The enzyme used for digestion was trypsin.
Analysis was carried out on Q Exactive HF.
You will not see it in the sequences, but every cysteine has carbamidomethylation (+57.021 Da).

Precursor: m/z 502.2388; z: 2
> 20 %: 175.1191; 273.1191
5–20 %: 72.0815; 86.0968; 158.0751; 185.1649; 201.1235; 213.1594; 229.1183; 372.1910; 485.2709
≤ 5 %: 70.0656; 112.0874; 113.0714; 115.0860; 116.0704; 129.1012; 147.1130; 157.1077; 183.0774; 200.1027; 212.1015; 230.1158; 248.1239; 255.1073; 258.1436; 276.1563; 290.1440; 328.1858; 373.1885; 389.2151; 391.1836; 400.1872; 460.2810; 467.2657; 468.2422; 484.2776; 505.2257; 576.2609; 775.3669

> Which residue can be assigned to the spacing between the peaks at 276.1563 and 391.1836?
The separation is 115.0273, consistent with aspartate (D) at residue mass 115.0269.

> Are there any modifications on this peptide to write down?
None to report.

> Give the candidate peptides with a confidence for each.
VEAQANDEK 99%

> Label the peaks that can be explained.
* 147.1130 = y1
* 276.1563 = y2
* 391.1836 = y3
* 505.2257 = y4
* 576.2609 = y5
* 775.3669 = y7
* 229.1183 = b2
* 129.1012 = y1-H2O
* 258.1436 = y2-H2O
* 201.1235 = a2
* 72.0815 = V immonium